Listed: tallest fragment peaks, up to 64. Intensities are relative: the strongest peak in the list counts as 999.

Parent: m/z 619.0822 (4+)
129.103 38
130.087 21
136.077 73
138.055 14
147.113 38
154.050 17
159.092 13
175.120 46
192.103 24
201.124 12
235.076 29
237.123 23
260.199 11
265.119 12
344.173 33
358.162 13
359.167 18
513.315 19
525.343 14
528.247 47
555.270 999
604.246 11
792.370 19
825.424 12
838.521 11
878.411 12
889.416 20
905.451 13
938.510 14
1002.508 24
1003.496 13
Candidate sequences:
* YTNTNLHGHDVGVVQANKPAPIK (prob. 0.60)
* anything else (prob. 0.40)
Neutral mass: 2472.300 Da
Peak annotations: 129.10 y1-H2O; 130.09 y1-NH3; 136.08 immonium Y; 147.11 y1; 237.12 a2; 260.20 y2; 265.12 b2; 525.34 y5; 838.52 y8

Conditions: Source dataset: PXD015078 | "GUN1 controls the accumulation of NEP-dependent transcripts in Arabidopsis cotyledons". The biological material was derived from Arabidopsis thaliana. Soluble proteins from ground 6 DAS seedlings in HEPES buffer, short SDS-PAGE, in-gel trypsin digestion; nanoLC on a 40 cm C18 column, 60 min gradient, Q Exactive HF DDA (top 30). Experimental condition: strain: Col-0; genotype: wild type; material: seedlings (cotyledons); treatment: lincomycin; time: 6 days after sowing; extract: soluble protein fraction. Proteins were proteolysed with trypsin.